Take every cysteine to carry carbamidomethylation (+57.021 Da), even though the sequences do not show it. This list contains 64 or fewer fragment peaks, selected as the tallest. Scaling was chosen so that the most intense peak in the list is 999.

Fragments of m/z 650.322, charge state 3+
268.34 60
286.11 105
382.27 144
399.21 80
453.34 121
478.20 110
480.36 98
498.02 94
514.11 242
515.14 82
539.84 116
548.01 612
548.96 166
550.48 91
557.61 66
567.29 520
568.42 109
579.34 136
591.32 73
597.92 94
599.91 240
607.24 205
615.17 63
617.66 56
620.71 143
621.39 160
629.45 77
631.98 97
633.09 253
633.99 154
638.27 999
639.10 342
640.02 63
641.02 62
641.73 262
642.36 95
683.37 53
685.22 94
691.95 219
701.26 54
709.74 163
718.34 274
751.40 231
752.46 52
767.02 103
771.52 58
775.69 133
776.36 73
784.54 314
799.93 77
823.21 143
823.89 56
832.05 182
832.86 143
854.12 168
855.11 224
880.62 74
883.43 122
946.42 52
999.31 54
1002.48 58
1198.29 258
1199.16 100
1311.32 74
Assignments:
- y(3) +NSR[+6.0201], 382.27
- y(4) +A, 453.34
- y(5) +N, 567.29
- y(6) +A, 638.27
- y(7) +I, 751.40
- y(8) +E, 880.62
- y(9)++ +N, 498.02
- y(10)++ +T, 548.01
- y(13)++ +PNE, 718.34
- b(2) +VW, 286.11
- b(3) +L, 399.21
- b(4) +D, 514.11
- b(8)++, 478.20
- b(10) +NE, 1198.29
- b(10)++, 599.91
- b(12)++ +IA, 691.95
- b(14)++ +NA, 784.54
- y(14)-H2O++, 767.02
- y(14)++ or b(14)-H2O++, 775.69
- b(4) isotope, 515.14
- y(5) isotope, 568.42
- y(6) isotope, 639.10
- y(7) isotope, 752.46
- b(10) isotope, 1199.16
Best candidate: VWLDPNETNEIANANSR[+6.0201] - secure, 99%
Protein match: Large ribosomal subunit protein eL19 (Rpl19, P84099); Position in protein: 22-38; Protein's organism: Mus musculus; Measured neutral mass: 1947.944 Da; Residues whose order the peaks leave open: V1-W2, P5-E7, N15-R17

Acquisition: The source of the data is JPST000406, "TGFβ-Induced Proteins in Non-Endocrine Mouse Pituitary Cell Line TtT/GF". The sample under study is from Mus musculus. Conditions of this sample: strain: TtT/GF; material: cultured cells; silac mix: vehicle (light) and TGFβ (heavy); fraction: fraction 2. The enzyme used for digestion was trypsin. The peptides were measured on LTQ Orbitrap. Fragment tolerance: 0.5 m/z.